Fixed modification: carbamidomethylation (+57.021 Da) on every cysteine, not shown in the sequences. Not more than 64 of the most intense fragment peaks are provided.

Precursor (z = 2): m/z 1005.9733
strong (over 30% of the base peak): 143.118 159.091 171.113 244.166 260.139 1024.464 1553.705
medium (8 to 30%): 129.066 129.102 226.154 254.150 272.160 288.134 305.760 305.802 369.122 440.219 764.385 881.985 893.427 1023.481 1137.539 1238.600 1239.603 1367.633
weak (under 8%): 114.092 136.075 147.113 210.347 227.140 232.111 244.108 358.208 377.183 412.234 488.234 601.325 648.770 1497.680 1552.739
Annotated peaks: y1 +K 147.113, y2 +P 244.166, y4 +EN[+0.9840] 488.234, y5 +L 601.325, y6 +Y 764.385, y7 +E 893.427, y8 +M 1024.464, y9 +L 1137.539, y10 +T 1238.600, y11 +E 1367.633, y13 +GE 1553.705, b2 +GI 171.113, b3 +T 272.160, y1-H2O 129.102, y2-H2O 226.154, y2-NH3 227.140, b3-H2O 254.150, a2 143.118, int(WG) 244.108, int(TW-CO) 260.139, int(TW) 288.134, imm Y 136.075, imm W 159.091, y10 13C 1239.603
What it could be:
- GITWGEETLMEYLEN[+0.9840]PK: 80%
Observed mass: 2009.932 Da

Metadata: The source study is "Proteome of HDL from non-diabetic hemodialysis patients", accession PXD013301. Organism(s): Homo sapiens. Sample details: material: HDL from plasma; clinical group: healthy control (potential kidney donor). Proteins were digested with trypsin. Measurements were performed with Q Exactive as the instrument.